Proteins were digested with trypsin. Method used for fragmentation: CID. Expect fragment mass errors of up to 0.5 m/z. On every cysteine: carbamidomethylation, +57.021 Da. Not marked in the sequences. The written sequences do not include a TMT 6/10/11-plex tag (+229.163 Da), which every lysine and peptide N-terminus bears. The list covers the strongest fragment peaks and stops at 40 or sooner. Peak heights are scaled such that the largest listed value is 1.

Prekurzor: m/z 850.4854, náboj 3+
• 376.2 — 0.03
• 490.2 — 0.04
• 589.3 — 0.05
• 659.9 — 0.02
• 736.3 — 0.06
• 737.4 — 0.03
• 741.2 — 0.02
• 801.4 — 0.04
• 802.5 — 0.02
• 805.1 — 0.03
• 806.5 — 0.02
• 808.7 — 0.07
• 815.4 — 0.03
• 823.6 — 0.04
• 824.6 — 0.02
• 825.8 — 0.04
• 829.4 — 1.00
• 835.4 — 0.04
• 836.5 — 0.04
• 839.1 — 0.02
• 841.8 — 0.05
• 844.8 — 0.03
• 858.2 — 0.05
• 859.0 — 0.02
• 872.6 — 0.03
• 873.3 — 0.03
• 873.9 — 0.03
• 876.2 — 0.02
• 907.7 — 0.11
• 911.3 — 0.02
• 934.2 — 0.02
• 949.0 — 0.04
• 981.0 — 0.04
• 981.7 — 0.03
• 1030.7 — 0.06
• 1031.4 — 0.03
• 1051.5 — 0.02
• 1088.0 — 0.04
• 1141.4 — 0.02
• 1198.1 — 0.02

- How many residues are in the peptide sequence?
  18 amino acid residues.

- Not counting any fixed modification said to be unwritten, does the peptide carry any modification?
  Yes, it has oxidation on M1.

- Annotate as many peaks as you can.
  * 376.2 = y1
* 589.3 = y3
* 835.4 = y5
* 659.9 = b9++
* 801.4 = b12++
* 907.7 = b14++
* 981.0 = b15++

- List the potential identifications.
  M(ox)LAEDELRDAVLLVFVNK, probability 99%

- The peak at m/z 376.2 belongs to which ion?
  m/z 376.2, ion y1, the last residue (K), charge 1+.

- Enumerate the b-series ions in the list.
  b9, b12, b14 and b15.

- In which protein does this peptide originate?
  ADP-ribosylation factor 2 (Arf2, Q8BSL7), residues 110 to 127.

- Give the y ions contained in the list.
  y1, y3 and y5.